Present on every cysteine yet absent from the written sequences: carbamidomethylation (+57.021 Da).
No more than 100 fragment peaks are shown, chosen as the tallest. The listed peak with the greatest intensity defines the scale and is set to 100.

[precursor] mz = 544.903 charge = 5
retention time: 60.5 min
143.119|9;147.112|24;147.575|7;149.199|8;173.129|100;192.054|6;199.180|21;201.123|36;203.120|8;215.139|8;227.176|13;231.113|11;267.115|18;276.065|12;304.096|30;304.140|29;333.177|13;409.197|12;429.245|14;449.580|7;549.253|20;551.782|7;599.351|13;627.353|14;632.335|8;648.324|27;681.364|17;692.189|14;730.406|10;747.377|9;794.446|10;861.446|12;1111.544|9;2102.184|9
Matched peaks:
* 147.11 = y1+
* 333.18 = y3+
* 549.25 = y5+
* 648.32 = y6+
* 747.38 = y7+
* 201.12 = b2+
* 173.13 = a2+
* 215.14 = int. TI
Leading candidate: ISISDVDNKKPVVTIHNLVVSEGEK
Assignment confidence: highly likely, 90%
Calculated monoisotopic mass: 2719.4756 Da
Share of listed intensity explained: 42%
From protein: FRAS1-related extracellular matrix protein 2 (FREM2, F1MFH3)
Protein positions: 1524-1548
Protein's organism: Bos taurus
Precursor neutral mass: 2719.479 Da

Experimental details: Organism(s): Bos taurus. The sample: material: anterior pituitary; treatment: high plane of nutrition; time: 21 weeks of age. The enzyme used for digestion was trypsin. Instrument: Q Exactive HF; fragmentation: HCD.